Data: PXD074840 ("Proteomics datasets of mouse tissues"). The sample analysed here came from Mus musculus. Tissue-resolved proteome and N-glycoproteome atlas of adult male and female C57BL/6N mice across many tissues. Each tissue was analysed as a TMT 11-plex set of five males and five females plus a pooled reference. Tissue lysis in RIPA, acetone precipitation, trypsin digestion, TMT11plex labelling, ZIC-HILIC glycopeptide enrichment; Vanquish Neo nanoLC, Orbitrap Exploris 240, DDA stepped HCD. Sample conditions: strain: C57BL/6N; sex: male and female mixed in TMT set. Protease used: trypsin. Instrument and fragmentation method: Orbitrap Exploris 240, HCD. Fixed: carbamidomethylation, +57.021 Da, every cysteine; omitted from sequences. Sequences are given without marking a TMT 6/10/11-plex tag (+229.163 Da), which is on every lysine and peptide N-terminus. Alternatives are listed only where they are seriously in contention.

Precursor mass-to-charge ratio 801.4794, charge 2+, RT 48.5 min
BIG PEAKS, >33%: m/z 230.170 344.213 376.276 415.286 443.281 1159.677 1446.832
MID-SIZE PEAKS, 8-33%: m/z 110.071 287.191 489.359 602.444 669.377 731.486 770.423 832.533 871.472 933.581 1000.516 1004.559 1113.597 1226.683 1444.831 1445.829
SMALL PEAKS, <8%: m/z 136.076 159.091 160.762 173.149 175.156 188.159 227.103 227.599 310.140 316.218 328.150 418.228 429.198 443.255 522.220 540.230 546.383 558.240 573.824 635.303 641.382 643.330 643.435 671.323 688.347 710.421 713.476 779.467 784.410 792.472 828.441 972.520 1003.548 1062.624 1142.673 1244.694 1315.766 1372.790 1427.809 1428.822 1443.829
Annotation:
mz,ion
443.281,b3
415.286,a3
1159.677,y8
230.170,intact tag
376.276,y1
344.213,b2
489.359,y2
1113.597,b9
1000.516,b8
933.581,y6
669.377,b5
602.444,y3
1226.683,b10
731.486,y4
832.533,y5
287.191,b1
770.423,b6
871.472,b7
227.103,internal PE
792.472,parent-H2O++
558.240,internal PETTE
641.382,a5
316.218,a2
671.323,internal PETTEL
1062.624,y7
310.140,internal PET-H2O
1315.766,y10
972.520,a8
328.150,internal PET
429.198,internal PETT
713.476,y4-H2O
Best candidate: GGVPETTELLK 99%
Mods: only the fixed ones
Theoretical neutral mass: 1600.9442 Da
Precursor error: +0.0 ppm
Protein: Aldehyde dehydrogenase, dimeric NADP-preferring (Aldh3a1, P47739)
Location: 168-178
Protein's organism: Mus musculus
Measured neutral mass: 1600.944 Da
Residues whose order the peaks leave open: none